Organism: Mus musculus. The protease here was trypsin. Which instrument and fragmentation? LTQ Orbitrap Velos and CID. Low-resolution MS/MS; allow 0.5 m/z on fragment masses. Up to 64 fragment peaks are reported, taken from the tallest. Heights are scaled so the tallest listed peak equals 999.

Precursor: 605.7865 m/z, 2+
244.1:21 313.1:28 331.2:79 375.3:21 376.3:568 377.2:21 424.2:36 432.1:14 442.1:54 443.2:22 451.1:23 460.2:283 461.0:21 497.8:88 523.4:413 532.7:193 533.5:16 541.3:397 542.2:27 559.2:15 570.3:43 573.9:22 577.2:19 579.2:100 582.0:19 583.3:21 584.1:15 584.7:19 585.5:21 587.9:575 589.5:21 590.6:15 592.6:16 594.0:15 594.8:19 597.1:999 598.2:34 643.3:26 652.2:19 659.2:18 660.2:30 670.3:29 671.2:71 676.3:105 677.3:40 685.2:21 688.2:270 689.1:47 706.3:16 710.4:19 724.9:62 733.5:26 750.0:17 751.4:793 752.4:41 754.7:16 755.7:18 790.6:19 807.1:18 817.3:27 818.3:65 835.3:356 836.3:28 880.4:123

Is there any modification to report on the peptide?
Yes. Modification(s): acetylation on the N-terminus, N-ethylmaleimide on C5 and a TMT 6/10/11-plex tag on K7.

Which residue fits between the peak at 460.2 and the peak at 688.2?
A residue mass of 228.1, that of cysteine (C) with N-ethylmaleimide, matches the observed gap of 228.0.

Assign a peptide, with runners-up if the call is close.
[+42.0106]-SSNEC[+125.0477]FK[+229.1629] - firm, 99%

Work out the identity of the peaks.
- 313.1: b3-H2O+
- 331.2: b3+
- 376.3: y1+
- 377.2: y1+ isotope
- 442.1: b4-H2O+
- 460.2: b4+
- 461.0: b4+ isotope
- 497.8: y5++
- 523.4: y2+
- 541.3: y6++
- 597.1: prec-H2O++
- 660.2: a5+
- 670.3: b5-H2O+
- 671.2: b5-NH3+
- 688.2: b5+
- 689.1: b5+ isotope
- 751.4: y3+
- 752.4: y3+ isotope
- 817.3: b6-H2O+
- 818.3: b6-NH3+
- 835.3: b6+
- 836.3: b6+ isotope
- 880.4: y4+

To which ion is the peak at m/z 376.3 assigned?
m/z 376.3 is labelled y1+, which refers to the last residue (K), charge 1+.

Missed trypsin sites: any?
Zero.

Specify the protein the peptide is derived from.
CCHC-type zinc finger nucleic acid binding protein (Cnbp, P53996), residues 2 to 8.